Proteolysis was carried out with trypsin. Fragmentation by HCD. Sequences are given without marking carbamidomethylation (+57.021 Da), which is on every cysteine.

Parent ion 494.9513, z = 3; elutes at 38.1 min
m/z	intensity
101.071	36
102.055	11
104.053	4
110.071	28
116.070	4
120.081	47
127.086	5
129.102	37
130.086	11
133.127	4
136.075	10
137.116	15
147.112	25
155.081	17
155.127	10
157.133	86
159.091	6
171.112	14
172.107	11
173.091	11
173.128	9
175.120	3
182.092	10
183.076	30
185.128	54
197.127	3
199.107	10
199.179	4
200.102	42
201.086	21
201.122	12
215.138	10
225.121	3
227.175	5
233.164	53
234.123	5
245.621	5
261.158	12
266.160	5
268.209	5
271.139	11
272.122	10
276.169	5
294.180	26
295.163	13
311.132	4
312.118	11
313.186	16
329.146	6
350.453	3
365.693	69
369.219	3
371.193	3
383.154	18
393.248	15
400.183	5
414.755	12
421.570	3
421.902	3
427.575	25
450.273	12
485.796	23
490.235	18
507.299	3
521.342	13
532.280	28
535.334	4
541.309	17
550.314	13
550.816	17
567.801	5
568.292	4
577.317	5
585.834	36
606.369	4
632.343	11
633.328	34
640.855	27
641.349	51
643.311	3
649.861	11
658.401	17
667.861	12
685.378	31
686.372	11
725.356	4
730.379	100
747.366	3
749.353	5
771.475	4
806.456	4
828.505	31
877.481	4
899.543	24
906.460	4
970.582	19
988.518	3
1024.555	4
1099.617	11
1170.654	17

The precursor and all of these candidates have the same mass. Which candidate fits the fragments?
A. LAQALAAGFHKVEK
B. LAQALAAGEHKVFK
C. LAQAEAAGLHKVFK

C

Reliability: secure
Assigned peaks:
147.112,y1
294.180,y2
393.248,y3
197.127,y3++
521.342,y4
658.401,y5
828.505,y7
414.755,y7++
899.543,y8
450.273,y8++
970.582,y9
485.796,y9++
1099.617,y10
550.314,y10++
1170.654,y11
585.834,y11++
649.861,y12++
685.378,y13++
185.128,b2
313.186,b3
129.102,y1-H2O
130.086,y1-NH3
276.169,y2-H2O
541.309,y10-H2O++
577.317,y11-NH3++
640.855,y12-H2O++
641.349,y12-NH3++
157.133,a2
171.112,internal GL
172.107,internal AQ-CO
173.091,internal AE-CO
183.076,internal AE-H2O
200.102,internal AQ
201.086,internal AE
266.160,internal HK
271.139,internal AQA
272.122,internal AEA
311.132,internal QAE-H2O
329.146,internal QAE
400.183,internal AQAE
101.071,immonium Q
102.055,immonium E
110.071,immonium H
120.081,immonium F
550.816,y10++ 13C